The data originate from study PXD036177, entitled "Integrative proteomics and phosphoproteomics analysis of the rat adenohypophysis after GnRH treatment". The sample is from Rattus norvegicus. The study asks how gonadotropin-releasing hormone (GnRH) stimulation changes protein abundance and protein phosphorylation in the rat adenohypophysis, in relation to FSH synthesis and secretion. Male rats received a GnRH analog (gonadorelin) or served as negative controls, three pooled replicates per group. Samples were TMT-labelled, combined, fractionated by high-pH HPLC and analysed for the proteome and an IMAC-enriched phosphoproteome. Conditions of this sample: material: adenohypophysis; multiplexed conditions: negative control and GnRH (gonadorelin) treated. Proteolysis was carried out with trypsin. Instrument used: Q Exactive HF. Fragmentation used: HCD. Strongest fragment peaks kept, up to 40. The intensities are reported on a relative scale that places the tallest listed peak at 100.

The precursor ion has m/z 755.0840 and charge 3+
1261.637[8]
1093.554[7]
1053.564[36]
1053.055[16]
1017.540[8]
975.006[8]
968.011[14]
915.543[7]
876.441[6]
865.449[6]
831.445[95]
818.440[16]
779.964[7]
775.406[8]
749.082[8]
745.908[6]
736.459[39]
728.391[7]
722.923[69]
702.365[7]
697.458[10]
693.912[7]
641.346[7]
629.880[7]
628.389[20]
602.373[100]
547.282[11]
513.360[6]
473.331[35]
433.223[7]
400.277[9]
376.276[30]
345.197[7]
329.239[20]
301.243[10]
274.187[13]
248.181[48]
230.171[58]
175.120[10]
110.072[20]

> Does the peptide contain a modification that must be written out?
Yes, it bears a TMT 6/10/11-plex tag on the N-terminus, carbamidomethylation on C5, a TMT 6/10/11-plex tag on K7, carbamidomethylation on C9 and a TMT 6/10/11-plex tag on K13.

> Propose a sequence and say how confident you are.
[+229.1629]-VALDC[+57.0215]IK[+229.1629]QC[+57.0215]DPEK[+229.1629]
Estimated confidence: 99%

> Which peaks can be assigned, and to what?
| m/z | ion |
|---|---|
| 230.171 | whole tag |
| 301.243 | a1 |
| 329.239 | b1 |
| 376.276 | y1 |
| 400.277 | b2 |
| 513.360 | b3 |
| 602.373 | y3 |
| 628.389 | b4 |
| 629.880 | b7 2+ |
| 693.912 | b8 2+ |
| 749.082 | prec-H2O 3+ |
| 818.440 | y9 2+ |
| 831.445 | b10 2+ |
| 968.011 | y12 2+ |

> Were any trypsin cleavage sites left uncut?
1 skipped, after K7.

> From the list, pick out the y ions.
y1, y3, y9 and y12.

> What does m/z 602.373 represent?
m/z 602.373 is assigned as y3, that is, the last 3 residues (PEK), charge 1+.

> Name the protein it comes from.
Golgi brefeldin A resistant guanine nucleotide exchange factor 1 (Gbf1, F1M8X9), residues 1107 to 1119.